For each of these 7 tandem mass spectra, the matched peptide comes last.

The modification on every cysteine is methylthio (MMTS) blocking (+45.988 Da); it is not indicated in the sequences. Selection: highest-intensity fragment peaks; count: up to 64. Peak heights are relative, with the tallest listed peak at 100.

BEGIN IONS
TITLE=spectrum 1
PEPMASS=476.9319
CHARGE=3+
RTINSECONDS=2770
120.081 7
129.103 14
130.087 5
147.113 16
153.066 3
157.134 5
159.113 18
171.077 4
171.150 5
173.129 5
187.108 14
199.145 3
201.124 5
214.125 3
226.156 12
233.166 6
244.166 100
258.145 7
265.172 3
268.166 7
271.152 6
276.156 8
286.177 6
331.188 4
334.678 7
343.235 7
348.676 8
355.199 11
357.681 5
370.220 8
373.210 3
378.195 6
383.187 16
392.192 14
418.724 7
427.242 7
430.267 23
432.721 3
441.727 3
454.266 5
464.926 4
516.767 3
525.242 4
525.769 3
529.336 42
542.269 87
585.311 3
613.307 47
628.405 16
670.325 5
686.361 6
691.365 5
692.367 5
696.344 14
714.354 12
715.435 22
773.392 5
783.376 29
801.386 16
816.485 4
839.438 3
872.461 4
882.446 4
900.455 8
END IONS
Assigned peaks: 147.113 [y1 +K], 244.166 [y2 +P], 343.235 [y3 +V], 430.267 [y4 +S], 529.336 [y5 +V], 265.172 [y5^2], 628.405 [y6 +V], 715.435 [y7 +S], 816.485 [y8 +T], 271.152 [b2 +RN], 370.220 [b3 +V], 427.242 [b4 +G], 214.125 [b4^2], 542.269 [b5 +D], 613.307 [b6 +A], 714.354 [b7 +T], 357.681 [b7^2], 801.386 [b8 +S], 900.455 [b9 +V], 129.103 [y1-18], 130.087 [y1-17], 226.156 [y2-18], 525.242 [b5-17], 696.344 [b7-18], 348.676 [b7-18^2], 783.376 [b8-18], 392.192 [b8-18^2], 882.446 [b9-18], 441.727 [b9-18^2], 585.311 [a6], 686.361 [a7], 773.392 [a8], 872.461 [a9], 159.113 [internal SV-28], 171.150 [internal VV-28], 187.108 [internal SV], 199.145 [internal VV], 268.166 [internal SVV-18], 286.177 [internal SVV], 373.210 [internal SVVS]
Best candidate: RNVGDATSVVSVPK (prob. 0.99)

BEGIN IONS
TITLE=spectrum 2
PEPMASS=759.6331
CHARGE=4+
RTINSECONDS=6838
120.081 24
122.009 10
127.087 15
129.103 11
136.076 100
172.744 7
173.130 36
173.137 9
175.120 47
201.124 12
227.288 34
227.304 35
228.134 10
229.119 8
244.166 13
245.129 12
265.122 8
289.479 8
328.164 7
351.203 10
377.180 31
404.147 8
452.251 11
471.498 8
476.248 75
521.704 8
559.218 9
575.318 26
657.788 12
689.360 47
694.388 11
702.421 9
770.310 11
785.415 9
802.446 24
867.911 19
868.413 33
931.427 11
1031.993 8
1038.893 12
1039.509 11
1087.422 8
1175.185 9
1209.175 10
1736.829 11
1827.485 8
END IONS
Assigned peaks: 175.120 [y1 +R], 377.180 [y3 +SD], 476.248 [y4 +V], 575.318 [y5 +V], 689.360 [y6 +N], 802.446 [y7 +L], 867.911 [y14^2], 1039.509 [y17^2 +PFV], 785.415 [y7-17], 351.203 [b4-18], 452.251 [b5-18], 127.087 [a2], 201.124 [internal VE-28], 228.134 [internal LN], 229.119 [internal VE], 245.129 [internal PF], 770.310 [internal PHNEEY], 120.081 [immonium F], 136.076 [immonium Y], 868.413 [y14^2 M+1]
Best candidate: GPITTFIVEPFVPHNEEYYLNVVSDR (prob. 0.90)

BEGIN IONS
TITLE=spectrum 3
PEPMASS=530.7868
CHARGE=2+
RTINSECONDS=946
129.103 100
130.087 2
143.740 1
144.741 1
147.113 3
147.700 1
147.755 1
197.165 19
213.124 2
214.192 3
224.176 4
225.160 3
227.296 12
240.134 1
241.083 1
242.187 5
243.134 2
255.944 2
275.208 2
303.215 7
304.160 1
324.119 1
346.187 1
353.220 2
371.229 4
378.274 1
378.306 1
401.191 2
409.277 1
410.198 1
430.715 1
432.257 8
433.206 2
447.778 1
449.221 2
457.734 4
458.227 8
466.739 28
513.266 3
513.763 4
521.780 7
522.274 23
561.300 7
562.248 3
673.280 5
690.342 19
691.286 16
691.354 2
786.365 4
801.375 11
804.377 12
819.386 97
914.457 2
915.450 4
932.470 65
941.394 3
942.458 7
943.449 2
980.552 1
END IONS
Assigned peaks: 147.113 [y1 +K], 303.215 [y2 +R], 432.257 [y3 +E], 561.300 [y4 +E], 690.342 [y5 +E], 819.386 [y6 +E], 410.198 [y6^2], 932.470 [y7 +I], 466.739 [y7^2], 242.187 [b2 +KI], 371.229 [b3 +E], 914.457 [b7], 457.734 [b7^2], 129.103 [y1-18], 130.087 [y1-17], 801.375 [y6-18], 401.191 [y6-18^2], 915.450 [y7-17], 458.227 [y7-17^2], 224.176 [b2-18], 225.160 [b2-17], 353.220 [b3-18], 449.221 [b7-17^2], 214.192 [a2], 521.780 [precursor-18^2], 522.274 [precursor-17^2], 243.134 [internal IE]
Best candidate: KIEEEERK (prob. 0.99)

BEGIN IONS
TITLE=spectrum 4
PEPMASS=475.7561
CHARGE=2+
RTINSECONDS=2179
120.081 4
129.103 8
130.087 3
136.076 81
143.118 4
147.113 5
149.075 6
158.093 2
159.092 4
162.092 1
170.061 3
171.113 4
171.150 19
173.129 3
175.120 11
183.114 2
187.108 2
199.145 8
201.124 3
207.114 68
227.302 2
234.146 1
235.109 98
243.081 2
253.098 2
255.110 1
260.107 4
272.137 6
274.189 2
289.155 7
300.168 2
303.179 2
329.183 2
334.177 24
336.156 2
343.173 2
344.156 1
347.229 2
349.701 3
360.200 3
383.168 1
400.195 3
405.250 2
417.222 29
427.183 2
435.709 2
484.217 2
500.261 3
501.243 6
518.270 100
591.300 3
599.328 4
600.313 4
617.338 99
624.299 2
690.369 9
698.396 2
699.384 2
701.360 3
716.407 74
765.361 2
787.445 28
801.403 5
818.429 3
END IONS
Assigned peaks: 175.120 [y1 +R], 360.200 [y3 +AN], 417.222 [y4 +G], 518.270 [y5 +T], 617.338 [y6 +V], 716.407 [y7 +V], 787.445 [y8 +A], 235.109 [b2 +YA], 334.177 [b3 +V], 158.093 [y1-17], 272.137 [y2-17], 343.173 [y3-17], 400.195 [y4-17], 500.261 [y5-18], 501.243 [y5-17], 599.328 [y6-18], 600.313 [y6-17], 300.168 [y6-18^2], 698.396 [y7-18], 699.384 [y7-17], 349.701 [y7-18^2], 207.114 [a2], 143.118 [internal AV-28], 171.113 [internal AV], 171.150 [internal VV-28], 173.129 [internal VT-28], 183.114 [internal VT-18], 199.145 [internal VV], 201.124 [internal VT], 329.183 [internal VTGA], 344.156 [internal TGAN], 136.076 [immonium Y]
Best candidate: YAVVTGANR (prob. 0.99)

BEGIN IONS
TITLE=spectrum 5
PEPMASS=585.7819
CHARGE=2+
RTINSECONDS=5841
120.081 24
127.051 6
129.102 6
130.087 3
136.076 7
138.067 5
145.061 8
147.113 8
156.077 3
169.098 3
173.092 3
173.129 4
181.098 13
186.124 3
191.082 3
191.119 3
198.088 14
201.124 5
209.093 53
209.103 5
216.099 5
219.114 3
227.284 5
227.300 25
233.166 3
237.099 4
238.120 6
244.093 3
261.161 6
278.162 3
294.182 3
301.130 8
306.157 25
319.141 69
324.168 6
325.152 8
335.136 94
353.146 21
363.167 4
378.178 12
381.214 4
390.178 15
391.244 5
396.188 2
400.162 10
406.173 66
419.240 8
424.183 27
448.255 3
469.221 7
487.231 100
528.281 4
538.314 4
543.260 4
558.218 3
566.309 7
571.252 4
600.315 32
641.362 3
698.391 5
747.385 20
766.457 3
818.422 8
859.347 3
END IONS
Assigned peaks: 319.141 [y2 +HY], 390.178 [y3 +A], 487.231 [y4 +P], 600.315 [y5 +L], 747.385 [y6 +F], 818.422 [y7 +A], 209.093 [b2 +[Gln->pyro-Glu]-QP], 353.146 [b4 +GS], 424.183 [b5 +A], 571.252 [b6 +F], 301.130 [y2-18], 469.221 [y4-18], 191.082 [b2-18], 335.136 [b4-18], 406.173 [b5-18], 181.098 [a2], 238.120 [a3], 325.152 [a4], 396.188 [a5], 543.260 [a6], 127.051 [internal GS-18], 145.061 [internal GS], 169.098 [internal PA], 191.119 [internal AF-28], 198.088 [internal GSA-18], 209.103 [internal AH], 216.099 [internal GSA], 219.114 [internal AF], 233.166 [internal FL-28], 261.161 [internal FL], 306.157 [internal PAH], 363.167 [internal GSAF], 419.240 [internal LPAH], 120.081 [immonium F], 136.076 [immonium Y]
Best candidate: [Gln->pyro-Glu]-QPGSAFLPAHY (prob. 0.99)

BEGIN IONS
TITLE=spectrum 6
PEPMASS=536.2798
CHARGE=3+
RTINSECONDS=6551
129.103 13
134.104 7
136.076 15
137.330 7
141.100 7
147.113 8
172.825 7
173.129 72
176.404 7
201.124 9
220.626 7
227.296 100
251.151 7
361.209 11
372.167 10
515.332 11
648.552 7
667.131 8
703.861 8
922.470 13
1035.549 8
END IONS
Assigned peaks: 147.113 [y1 +K], 361.209 [y3 +VD], 922.470 [y7], 1035.549 [y8 +L], 703.861 [y11^2 +YAH], 201.124 [b2 +TV], 129.103 [y1-18], 173.129 [a2], 251.151 [internal HL], 372.167 [internal YAH], 136.076 [immonium Y]
Best candidate: TVYAHLFDWLVDK (prob. 0.90)

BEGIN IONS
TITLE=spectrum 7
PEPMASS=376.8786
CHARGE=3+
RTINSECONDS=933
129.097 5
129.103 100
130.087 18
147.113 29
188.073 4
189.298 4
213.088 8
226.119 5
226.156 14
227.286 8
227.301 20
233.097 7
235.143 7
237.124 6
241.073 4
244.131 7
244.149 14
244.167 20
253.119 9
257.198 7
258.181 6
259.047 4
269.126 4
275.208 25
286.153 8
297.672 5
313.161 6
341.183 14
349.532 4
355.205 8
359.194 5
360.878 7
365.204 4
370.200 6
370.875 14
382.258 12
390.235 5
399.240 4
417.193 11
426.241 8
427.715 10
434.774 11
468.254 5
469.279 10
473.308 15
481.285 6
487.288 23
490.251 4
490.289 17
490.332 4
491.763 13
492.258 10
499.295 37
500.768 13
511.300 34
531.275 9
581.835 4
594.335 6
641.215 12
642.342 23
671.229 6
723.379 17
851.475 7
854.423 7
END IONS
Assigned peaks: 147.113 [y1 +K], 275.208 [y2 +K], 390.235 [y3 +D], 487.288 [y4 +P], 244.149 [y4^2], 434.774 [y7^2 +RPK], 499.295 [y8^2 +E], 417.193 [b3 +MER], 642.342 [b5 +PK], 370.200 [b6^2 +P], 854.423 [b7 +D], 427.715 [b7^2], 491.763 [b8^2 +K], 129.103 [y1-18], 130.087 [y1-17], 257.198 [y2-18], 258.181 [y2-17], 469.279 [y4-18], 235.143 [y4-18^2], 490.289 [y8-18^2], 313.161 [b5-17^2], 233.097 [a2], 370.875 [precursor-18^3], 341.183 [internal KPD], 382.258 [internal RPK], 511.300 [internal ERPK]
Best candidate: MERPKPDKK (prob. 0.99)

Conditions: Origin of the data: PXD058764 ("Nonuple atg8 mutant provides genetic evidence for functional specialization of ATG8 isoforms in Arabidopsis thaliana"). The sample originates from Arabidopsis thaliana. The sample: strain: Col-0; material: seedlings, 7-day-old; extract: streptavidin pull-down of biotinylated proteins, on-bead trypsin digest. The digest was prepared with trypsin. The instrument was Orbitrap Exploris 480, and the fragmentation method was HCD.